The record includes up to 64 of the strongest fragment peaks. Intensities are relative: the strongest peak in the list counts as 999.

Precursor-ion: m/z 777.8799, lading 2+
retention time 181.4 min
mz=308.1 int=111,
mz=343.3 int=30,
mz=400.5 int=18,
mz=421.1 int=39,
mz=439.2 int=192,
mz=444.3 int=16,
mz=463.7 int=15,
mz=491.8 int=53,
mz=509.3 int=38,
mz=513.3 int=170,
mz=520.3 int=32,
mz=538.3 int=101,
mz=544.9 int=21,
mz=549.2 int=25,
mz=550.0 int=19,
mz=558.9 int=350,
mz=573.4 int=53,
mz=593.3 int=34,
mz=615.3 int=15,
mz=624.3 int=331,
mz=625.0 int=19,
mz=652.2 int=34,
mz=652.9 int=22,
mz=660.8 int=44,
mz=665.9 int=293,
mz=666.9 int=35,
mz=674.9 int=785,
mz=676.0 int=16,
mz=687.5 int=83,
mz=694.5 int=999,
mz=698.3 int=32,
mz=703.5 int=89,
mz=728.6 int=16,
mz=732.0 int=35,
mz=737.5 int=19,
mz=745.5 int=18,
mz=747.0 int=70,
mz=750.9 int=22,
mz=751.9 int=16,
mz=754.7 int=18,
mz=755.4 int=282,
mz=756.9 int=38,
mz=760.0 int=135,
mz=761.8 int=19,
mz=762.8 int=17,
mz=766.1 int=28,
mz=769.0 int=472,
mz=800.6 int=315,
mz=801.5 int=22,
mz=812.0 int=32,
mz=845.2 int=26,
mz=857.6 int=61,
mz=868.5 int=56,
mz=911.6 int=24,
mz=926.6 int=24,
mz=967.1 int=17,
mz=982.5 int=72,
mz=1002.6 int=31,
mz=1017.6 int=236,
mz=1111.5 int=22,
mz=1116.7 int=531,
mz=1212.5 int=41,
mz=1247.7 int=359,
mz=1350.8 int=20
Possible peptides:
- [TMT6plex]-ITENIGC[Carbamidomethyl]VMTGM, probability 99%
Mods: a TMT 6/10/11-plex tag on the N-terminus and carbamidomethylation on C7; Chemical formula: C61[13C]4H112N15[15N]O21S3; Calculated monoisotopic mass: 1553.7455 Da; Bonds covered: 9 of 11; Species: Homo sapiens; Observed mass: 1553.745 Da; Specificity: one end was not made by the enzyme; Order taken from the database: T10-M12
Fragment matches:
mz=308.1 int=111 y3,
mz=343.3 int=30 b1,
mz=400.5 int=18 none,
mz=421.1 int=39 y4-H2O,
mz=439.2 int=192 y4,
mz=444.3 int=16 none,
mz=463.7 int=15 none,
mz=491.8 int=53 none,
mz=509.3 int=38 none,
mz=513.3 int=170 none,
mz=520.3 int=32 y5-H2O,
mz=538.3 int=101 y5,
mz=544.9 int=21 none,
mz=549.2 int=25 none,
mz=550.0 int=19 none,
mz=558.9 int=350 none,
mz=573.4 int=53 b3,
mz=593.3 int=34 none,
mz=615.3 int=15 none,
mz=624.3 int=331 none,
mz=625.0 int=19 none,
mz=652.2 int=34 none,
mz=652.9 int=22 none,
mz=660.8 int=44 none,
mz=665.9 int=293 none,
mz=666.9 int=35 none,
mz=674.9 int=785 none,
mz=676.0 int=16 none,
mz=687.5 int=83 b4,
mz=694.5 int=999 none,
mz=698.3 int=32 y6,
mz=703.5 int=89 none,
mz=728.6 int=16 none,
mz=732.0 int=35 none,
mz=737.5 int=19 none,
mz=745.5 int=18 none,
mz=747.0 int=70 none,
mz=750.9 int=22 none,
mz=751.9 int=16 none,
mz=754.7 int=18 none,
mz=755.4 int=282 y7,
mz=756.9 int=38 none,
mz=760.0 int=135 none,
mz=761.8 int=19 none,
mz=762.8 int=17 none,
mz=766.1 int=28 none,
mz=769.0 int=472 p-H2O++,
mz=800.6 int=315 b5,
mz=801.5 int=22 b5 iso1,
mz=812.0 int=32 none,
mz=845.2 int=26 none,
mz=857.6 int=61 b6,
mz=868.5 int=56 y8,
mz=911.6 int=24 none,
mz=926.6 int=24 none,
mz=967.1 int=17 none,
mz=982.5 int=72 y9,
mz=1002.6 int=31 none,
mz=1017.6 int=236 b7,
mz=1111.5 int=22 y10,
mz=1116.7 int=531 b8,
mz=1212.5 int=41 y11,
mz=1247.7 int=359 b9,
mz=1350.8 int=20 none

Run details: Organism of origin: Homo sapiens. The sample: run type: fraction series; strain: Jurkat; material: cells; health: T-cell acute lymphoblastic leukemia cell line; time: 4 hours; tmt channels: vehicle (DMSO) x3, ALV1 1 µM, ALV2 1 µM; fraction: 13. The proteins had been digested by trypsin. Fragment spectra were generated by CID and measured on Orbitrap Fusion Lumos. Fragments were measured at unit resolution, so match them within 0.5 m/z.